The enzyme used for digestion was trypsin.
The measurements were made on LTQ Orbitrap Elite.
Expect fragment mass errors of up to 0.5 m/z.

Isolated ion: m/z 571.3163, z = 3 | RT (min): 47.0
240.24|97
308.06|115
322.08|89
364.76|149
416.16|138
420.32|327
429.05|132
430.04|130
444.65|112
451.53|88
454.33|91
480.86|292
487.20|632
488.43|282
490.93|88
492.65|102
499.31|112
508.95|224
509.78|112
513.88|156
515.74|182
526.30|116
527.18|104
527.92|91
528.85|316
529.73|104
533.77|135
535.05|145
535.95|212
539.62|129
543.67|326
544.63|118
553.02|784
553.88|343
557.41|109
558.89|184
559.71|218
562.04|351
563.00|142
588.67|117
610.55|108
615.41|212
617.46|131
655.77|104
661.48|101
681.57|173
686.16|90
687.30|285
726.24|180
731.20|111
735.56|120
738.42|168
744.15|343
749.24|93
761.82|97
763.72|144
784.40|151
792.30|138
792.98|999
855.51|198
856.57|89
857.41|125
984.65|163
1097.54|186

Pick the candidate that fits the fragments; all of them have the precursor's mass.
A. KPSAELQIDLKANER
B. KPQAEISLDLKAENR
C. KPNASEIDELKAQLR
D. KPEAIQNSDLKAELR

Option C. Matches (b and y ions) = 4 for A, 4 for B, 15 for C and 6 for D.

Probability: 0.99
Peak annotations: 416.16 [y3]; 487.20 [y4]; 492.65 [b9(2+)]; 528.85 [y14(3+)]; 543.67 [y9(2+)]; 615.41 [y5]; 744.15 [y13(2+)]; 792.30 [y14(2+)]; 855.51 [b8]; 856.57 [b8 M+1]; 857.41 [y7]; 984.65 [b9]; 1097.54 [b10]